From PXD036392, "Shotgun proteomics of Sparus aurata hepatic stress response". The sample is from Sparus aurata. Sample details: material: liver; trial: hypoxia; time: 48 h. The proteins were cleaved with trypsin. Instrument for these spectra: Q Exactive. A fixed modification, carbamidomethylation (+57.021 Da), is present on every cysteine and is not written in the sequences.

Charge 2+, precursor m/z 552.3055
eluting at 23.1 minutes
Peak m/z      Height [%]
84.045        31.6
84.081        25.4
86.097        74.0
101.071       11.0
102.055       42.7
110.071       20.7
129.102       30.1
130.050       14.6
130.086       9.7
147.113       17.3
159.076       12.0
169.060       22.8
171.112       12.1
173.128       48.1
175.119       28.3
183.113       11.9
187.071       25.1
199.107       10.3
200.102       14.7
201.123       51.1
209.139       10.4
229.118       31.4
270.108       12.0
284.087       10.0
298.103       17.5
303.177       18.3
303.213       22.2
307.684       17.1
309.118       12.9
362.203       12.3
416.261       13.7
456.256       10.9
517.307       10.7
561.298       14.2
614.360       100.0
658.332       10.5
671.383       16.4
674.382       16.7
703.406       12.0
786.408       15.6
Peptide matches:
  IDATLTADKR - 0.90
PTMs: none
Chemical formula: C46H82N14O17
Calculated monoisotopic mass: 1102.5982 Da
Mass error: -1.6 ppm
Protein: Complement component 5 (c5, A0A671TKG8)
Species: Sparus aurata
Fragment matches:
m/z 175.119: y1
m/z 303.213: y2
m/z 703.406: y6
m/z 229.118: b2
m/z 201.123: a2
m/z 84.081: Imm-K-NH3
m/z 86.097: Imm-L/I
Likely interfering peptide: EGEGDPTLQR, 2+, precursor 551.26. Ions: b2 187.071, y2 303.177, y3 416.261, y4 517.307, y5 614.360, y7 786.408